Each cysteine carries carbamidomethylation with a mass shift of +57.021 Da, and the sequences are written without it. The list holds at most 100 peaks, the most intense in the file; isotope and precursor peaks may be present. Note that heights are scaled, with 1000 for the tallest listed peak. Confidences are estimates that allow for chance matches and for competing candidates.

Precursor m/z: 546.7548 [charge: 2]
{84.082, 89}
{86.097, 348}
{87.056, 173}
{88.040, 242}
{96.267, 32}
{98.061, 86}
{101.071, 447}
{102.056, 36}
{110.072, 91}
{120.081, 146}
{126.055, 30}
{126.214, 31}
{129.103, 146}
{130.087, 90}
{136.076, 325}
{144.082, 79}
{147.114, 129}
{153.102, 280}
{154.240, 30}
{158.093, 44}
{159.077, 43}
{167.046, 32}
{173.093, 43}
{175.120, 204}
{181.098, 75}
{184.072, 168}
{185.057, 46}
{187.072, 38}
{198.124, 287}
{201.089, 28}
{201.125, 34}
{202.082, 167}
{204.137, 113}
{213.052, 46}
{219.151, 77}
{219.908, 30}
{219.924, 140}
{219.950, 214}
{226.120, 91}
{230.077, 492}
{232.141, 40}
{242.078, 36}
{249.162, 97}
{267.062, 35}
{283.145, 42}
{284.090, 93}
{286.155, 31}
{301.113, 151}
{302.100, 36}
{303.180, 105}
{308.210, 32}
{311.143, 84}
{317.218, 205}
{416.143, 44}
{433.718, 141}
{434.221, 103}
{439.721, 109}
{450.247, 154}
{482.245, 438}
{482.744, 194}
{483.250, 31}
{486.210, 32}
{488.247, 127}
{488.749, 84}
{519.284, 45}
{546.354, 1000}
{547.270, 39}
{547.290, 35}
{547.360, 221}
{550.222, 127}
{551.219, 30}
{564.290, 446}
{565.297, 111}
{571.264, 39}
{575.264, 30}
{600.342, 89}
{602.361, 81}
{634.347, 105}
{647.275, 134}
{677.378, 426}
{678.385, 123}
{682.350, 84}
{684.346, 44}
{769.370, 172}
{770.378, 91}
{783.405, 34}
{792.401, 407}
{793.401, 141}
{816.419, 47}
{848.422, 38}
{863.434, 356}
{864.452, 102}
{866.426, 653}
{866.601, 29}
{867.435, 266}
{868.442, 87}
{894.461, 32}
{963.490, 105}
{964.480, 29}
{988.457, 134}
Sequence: NDADINFQR (prob. 90%)
Modified residues: none; Elemental formula: C45H69N15O17; Mass error: -4.2 ppm; Cleavages seen: 7 of 8; Residues whose order the peaks leave open: N1-D2
Assignments: 86.097 (imm(L/I)), 87.056 (a1), 88.040 (imm(D)), 101.071 (imm(Q)), 120.081 (imm(F)), 158.093 (y1-NH3), 175.120 (y1), 202.082 (a2), 213.052 (b2-NH3), 230.077 (b2), 284.090 (b3-NH3), 286.155 (y2-NH3), 301.113 (b3), 302.100 (internal DAD), 303.180 (y2), 416.143 (b4), 450.247 (y3), 564.290 (y4), 565.297 (y4 13C), 677.378 (y5), 678.385 (y5 13C), 792.401 (y6), 793.401 (y6 13C), 863.434 (y7)

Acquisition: Sampled organism(s): Drosophila melanogaster. The sample: material: flight muscle. The enzyme used for digestion was trypsin. Spectra were acquired by HCD fragmentation; the instrument was Q Exactive HF.